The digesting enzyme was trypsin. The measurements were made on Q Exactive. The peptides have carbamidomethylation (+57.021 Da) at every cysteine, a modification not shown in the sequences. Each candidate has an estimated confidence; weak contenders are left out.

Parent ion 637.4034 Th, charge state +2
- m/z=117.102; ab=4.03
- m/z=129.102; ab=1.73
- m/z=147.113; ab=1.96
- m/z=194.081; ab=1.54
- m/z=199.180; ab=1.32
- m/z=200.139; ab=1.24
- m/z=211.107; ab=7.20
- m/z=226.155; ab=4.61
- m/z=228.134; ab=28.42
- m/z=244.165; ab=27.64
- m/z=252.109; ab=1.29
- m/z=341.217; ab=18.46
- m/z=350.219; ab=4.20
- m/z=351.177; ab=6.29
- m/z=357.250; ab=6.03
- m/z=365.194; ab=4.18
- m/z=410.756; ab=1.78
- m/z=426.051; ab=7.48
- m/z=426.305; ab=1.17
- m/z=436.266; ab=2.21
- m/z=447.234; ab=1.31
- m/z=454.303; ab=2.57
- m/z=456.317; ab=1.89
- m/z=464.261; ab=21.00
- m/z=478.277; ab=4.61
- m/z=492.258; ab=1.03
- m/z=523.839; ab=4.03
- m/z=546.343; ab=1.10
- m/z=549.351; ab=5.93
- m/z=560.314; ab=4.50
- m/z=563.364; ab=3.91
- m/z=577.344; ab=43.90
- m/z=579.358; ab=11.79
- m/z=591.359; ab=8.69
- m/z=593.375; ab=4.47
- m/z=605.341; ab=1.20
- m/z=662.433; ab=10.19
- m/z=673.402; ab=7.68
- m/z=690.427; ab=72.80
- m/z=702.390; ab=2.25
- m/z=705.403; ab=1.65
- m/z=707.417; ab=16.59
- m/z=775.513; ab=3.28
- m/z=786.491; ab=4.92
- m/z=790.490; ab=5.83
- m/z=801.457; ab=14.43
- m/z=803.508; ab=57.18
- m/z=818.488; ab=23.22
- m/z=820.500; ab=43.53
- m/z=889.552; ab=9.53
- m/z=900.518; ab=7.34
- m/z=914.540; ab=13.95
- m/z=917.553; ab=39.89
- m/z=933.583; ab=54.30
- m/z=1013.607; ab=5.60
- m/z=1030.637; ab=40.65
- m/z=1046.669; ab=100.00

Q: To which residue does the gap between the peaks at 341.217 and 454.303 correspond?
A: The step is 113.086; leucine or isoleucine (L/I) has residue mass 113.084 and matches it.

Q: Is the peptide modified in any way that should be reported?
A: No, none to report.

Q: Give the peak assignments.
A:
  147.113 y1
  244.165 y2
  357.250 y3
  456.317 y4
  593.375 y5
  707.417 y6
  820.500 y7
  410.756 y7²⁺
  933.583 y8
  1046.669 y9
  523.839 y9²⁺
  228.134 b2
  341.217 b3
  454.303 b4
  818.488 b7
  917.553 b8
  1030.637 b9
  129.102 y1-H2O
  226.155 y2-H2O
  579.358 y10-NH3²⁺
  211.107 b2-NH3
  801.457 b7-NH3
  900.518 b8-NH3
  1013.607 b9-NH3
  200.139 a2
  426.305 a4
  790.490 a7
  252.109 int NH
  350.219 int HVI
  351.177 int NHV
  365.194 int LNH
  464.261 int LNHV
  478.277 int ILNH

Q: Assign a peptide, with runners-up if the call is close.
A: VQLILNHVIPK (confidence 0.99)